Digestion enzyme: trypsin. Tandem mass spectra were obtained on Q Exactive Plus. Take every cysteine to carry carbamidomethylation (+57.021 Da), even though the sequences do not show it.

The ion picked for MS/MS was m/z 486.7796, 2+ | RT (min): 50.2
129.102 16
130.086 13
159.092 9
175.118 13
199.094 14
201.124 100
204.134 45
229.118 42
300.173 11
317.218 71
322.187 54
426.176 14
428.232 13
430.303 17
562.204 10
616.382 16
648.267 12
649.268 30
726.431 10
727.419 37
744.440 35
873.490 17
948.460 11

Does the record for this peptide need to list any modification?
None to report.

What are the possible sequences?
- VEQWILGK (0.99)

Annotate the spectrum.
129.102 y1-H2O; 130.086 y1-NH3; 159.092 W immonium; 201.124 a2; 204.134 y2; 229.118 b2; 300.173 internal WI; 317.218 y3; 428.232 internal QWI; 430.303 y4; 616.382 y5; 727.419 y6-NH3; 744.440 y6; 873.490 y7

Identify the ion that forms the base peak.
m/z 201.124 = a2; the first 2 residues (VE), charge 1+, minus CO.

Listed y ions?
y2, y3, y4, y5, y6 and y7.

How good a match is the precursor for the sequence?
Error +0.6 ppm vs. calculated m/z 486.7793.

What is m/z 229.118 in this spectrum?
The m/z 229.118 peak is b2, meaning the first 2 residues (VE), charge 1+.